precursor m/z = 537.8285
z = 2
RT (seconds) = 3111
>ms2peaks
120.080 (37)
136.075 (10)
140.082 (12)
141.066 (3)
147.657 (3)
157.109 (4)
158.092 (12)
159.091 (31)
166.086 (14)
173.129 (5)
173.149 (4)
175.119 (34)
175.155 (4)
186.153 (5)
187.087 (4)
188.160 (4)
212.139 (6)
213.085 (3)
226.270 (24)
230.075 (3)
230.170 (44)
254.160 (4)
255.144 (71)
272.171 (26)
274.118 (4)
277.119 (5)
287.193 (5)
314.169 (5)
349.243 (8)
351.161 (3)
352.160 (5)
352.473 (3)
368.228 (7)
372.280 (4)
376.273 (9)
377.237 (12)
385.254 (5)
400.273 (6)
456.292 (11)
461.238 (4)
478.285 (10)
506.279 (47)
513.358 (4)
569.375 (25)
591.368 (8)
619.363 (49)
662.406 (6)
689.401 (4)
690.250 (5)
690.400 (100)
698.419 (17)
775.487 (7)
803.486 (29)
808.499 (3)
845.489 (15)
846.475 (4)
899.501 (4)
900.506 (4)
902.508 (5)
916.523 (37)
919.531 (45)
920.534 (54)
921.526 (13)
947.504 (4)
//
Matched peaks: imm(F) 120.080, y1-H2O 157.109, y1-NH3 158.092, y1 175.119, tag ion 230.170, y2-H2O 254.160, y2-NH3 255.144, y2 272.171, EIA internal 314.169, a1 349.243, y3-NH3 368.228, b1 377.237, y3 385.254, y4 456.292, a2 478.285, b2 506.279, y5 569.375, a3 591.368, b3 619.363, a4 662.406, b4 690.400, y6 698.419, a5 775.487, b5 803.486
Peptide matches: {"(tmt)-FEIALPR": "almost certain, 99%"}
Mods: a TMT 6/10/11-plex tag on the N-terminus
Formula: C48[13C]4H84N11[15N]O12
Share of listed intensity explained: 60%
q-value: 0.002
From protein: CUB domain-containing protein 1 (CDCP1, Q9H5V8)
Precursor neutral mass: 1073.642 Da
Cleavage: one end was not made by the enzyme
Order taken from the database: none

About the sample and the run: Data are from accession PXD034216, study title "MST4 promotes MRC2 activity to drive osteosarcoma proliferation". Taxon: Homo sapiens. Sample details: strain: SaOS-2; material: osteosarcoma cells; tmt mix: MST4 overexpression and empty vector control, three replicates each. Digestion was done with trypsin. Peptides were fragmented with HCD and the spectra were recorded on Orbitrap Fusion.